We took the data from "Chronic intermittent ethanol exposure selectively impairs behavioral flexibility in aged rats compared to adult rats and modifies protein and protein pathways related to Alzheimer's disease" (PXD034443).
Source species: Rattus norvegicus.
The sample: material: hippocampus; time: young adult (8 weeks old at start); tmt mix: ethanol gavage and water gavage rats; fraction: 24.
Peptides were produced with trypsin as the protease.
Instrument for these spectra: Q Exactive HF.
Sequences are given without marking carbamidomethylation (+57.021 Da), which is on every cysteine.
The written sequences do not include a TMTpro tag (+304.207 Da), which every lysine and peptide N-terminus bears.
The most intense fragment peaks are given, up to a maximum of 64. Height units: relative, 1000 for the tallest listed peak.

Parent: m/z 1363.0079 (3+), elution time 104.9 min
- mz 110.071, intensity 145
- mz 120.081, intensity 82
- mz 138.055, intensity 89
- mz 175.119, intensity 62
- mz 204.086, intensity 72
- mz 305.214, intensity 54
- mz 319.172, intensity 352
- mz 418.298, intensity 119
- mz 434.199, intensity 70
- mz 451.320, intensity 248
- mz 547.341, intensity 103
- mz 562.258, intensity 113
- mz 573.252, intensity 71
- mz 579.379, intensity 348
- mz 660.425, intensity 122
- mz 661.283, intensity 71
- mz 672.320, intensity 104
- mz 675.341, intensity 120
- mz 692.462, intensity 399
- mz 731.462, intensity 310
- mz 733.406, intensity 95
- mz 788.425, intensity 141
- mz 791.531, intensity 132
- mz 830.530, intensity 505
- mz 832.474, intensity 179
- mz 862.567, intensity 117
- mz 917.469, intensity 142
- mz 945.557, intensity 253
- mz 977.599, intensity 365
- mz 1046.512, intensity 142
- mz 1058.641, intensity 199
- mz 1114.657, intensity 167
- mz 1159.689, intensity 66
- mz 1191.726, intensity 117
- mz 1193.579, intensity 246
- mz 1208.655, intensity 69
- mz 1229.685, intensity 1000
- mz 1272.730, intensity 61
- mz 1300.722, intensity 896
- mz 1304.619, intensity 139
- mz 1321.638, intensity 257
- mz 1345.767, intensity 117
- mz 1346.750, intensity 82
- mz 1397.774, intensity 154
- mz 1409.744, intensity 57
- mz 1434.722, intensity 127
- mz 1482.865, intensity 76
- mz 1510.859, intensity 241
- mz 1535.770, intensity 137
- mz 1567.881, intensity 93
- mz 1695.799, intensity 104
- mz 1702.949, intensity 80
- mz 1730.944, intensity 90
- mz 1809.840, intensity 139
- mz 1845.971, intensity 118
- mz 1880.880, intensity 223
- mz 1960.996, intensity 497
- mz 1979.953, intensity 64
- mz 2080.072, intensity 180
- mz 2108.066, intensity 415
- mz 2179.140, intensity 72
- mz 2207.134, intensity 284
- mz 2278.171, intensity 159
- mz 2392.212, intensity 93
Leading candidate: IELAVFHDAPIGYDDFVANCTIQFEELLQN[+0.9840]GSR
Probability: 99%
Also possible: n/a
Error: +0.3 ppm | Intensity explained: 76% | Cleavages seen: 31 of 32 | Organism: Rattus norvegicus | Neutral mass: 4086.002 Da | Residues whose order the peaks leave open: G31-S32
Fragment matches: {"y_1": 175.119, "y_3": 319.172, "y_4": 434.199, "y_5": 562.258, "y_6": 675.341, "y_7": 788.425, "y_8": 917.469, "y_9": 1046.512, "y_10": 1193.579, "y_11": 1321.638, "y_12": 1434.722, "y_13": 1535.770, "y_14": 1695.799, "y_15": 1809.840, "y_16": 1880.880, "y_17": 1979.953, "b_1": 418.298, "b_2": 547.341, "b_3": 660.425, "b_4": 731.462, "b_5": 830.530, "b_6": 977.599, "b_7": 1114.657, "b_8": 1229.685, "b_9": 1300.722, "b_10": 1397.774, "b_11": 1510.859, "b_12": 1567.881, "b_13": 1730.944, "b_14": 1845.971, "b_15": 1960.996, "b_16": 2108.066, "b_17": 2207.134, "b_18": 2278.171, "b_19": 2392.212, "y_11-NH3": 1304.619, "a_9": 1272.730, "a_11": 1482.865, "a_13": 1702.949, "a_16": 2080.072, "a_17": 2179.140, "internal PIGYDD": 661.283, "immonium H": 110.071, "immonium F": 120.081, "tag ion": 305.214}